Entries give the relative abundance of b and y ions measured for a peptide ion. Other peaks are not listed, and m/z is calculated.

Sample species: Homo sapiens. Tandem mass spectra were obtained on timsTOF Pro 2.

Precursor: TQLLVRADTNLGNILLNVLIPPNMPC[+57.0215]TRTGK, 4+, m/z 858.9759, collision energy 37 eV
{230.114, 39}[b2] {305.182, 29}[y3]
{343.198, 34}[b3] {499.785, 43}[b9^2]
{555.350, 16}[b5] {556.807, 54}[b10^2]
{613.349, 30}[b11^2] {629.805, 100}[y11^2]
{641.859, 22}[b12^2] {686.347, 47}[y12^2]
{698.881, 51}[b13^2] {711.451, 33}[b6]
{742.889, 75}[y13^2] {755.423, 85}[b14^2]
{782.488, 44}[b7] {792.423, 44}[y14^2]
{811.965, 47}[b15^2] {819.414, 28}[y7]
{849.445, 55}[y15^2] {868.507, 26}[b16^2]
{897.515, 21}[b8] {905.987, 54}[y16^2]
{925.528, 40}[b17^2] {950.455, 28}[y8]
{962.529, 38}[y17^2] {975.063, 22}[b18^2]
{998.563, 8}[b9] {1019.071, 20}[y18^2]
{1031.605, 48}[b19^2] {1076.093, 21}[y19^2]
{1088.147, 41}[b20^2] {1104.603, 80}[y20^2]
{1112.606, 25}[b10] {1161.145, 35}[y21^2]
{1161.550, 10}[y10] {1225.690, 11}[b11]
{1258.603, 18}[y11] {1282.711, 10}[b12]
{1371.687, 31}[y12] {1396.754, 18}[b13]
{1509.838, 3}[b14]

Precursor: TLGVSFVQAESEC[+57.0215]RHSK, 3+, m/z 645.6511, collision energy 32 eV
{215.139, 88}[b2] {272.160, 56}[b3]
{371.204, 66}[y3] {371.229, 61}[b4]
{516.730, 88}[y8^2] {616.278, 59}[y10^2]
{665.812, 48}[y11^2] {687.336, 55}[y5]
{739.346, 63}[y12^2] {782.862, 85}[y13^2]
{782.875, 64}[b14^2] {832.396, 90}[y14^2]
{860.907, 69}[y15^2] {903.410, 41}[y7]
{903.493, 100}[b9] {917.449, 42}[y16^2]
{1032.453, 29}[y8] {1103.490, 95}[y9]
{1231.548, 49}[y10] {1330.617, 40}[y11]

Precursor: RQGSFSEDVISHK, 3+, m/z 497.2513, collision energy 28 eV
{285.167, 47}[b2] {371.204, 88}[y3]
{414.217, 100}[y7^2] {429.220, 47}[b4]
{484.288, 81}[y4] {576.289, 32}[b5]
{583.356, 57}[y5] {603.293, 52}[y11^2]
{663.321, 47}[b6] {672.321, 58}[b12^2]
{698.383, 51}[y6] {792.363, 38}[b7]
{827.426, 45}[y7] {907.390, 30}[b8]
{914.458, 82}[y8]

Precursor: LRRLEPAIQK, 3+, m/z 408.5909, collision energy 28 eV
{270.192, 40}[b2] {334.714, 35}[b5^2]
{383.240, 34}[b6^2] {418.759, 100}[b7^2]
{459.293, 24}[y4] {475.301, 35}[b8^2]
{539.330, 62}[b9^2] {556.345, 28}[y5]
{668.420, 28}[b5] {765.473, 12}[b6]
{836.510, 18}[b7] {949.594, 22}[b8]

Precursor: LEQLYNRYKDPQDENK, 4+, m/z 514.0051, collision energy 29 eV
{371.193, 49}[b3] {505.225, 29}[y4]
{633.284, 34}[y5] {662.338, 25}[b10^2]
{703.837, 100}[y11^2] {730.337, 18}[y6]
{785.368, 65}[y12^2] {841.910, 44}[y13^2]
{845.364, 47}[y7] {973.458, 26}[y8]

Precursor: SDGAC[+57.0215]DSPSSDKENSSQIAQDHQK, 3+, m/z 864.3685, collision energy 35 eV
{412.230, 81}[y3] {484.251, 91}[y8^2]
{491.155, 46}[b5] {693.214, 46}[b7]
{726.353, 20}[y6] {839.437, 80}[y7]
{857.903, 71}[y15^2] {949.946, 49}[y17^2]
{967.496, 100}[y8] {968.895, 91}[b19^2]
{993.462, 46}[y18^2] {1054.528, 51}[y9]
{1130.990, 80}[y20^2] {1537.571, 76}[b15]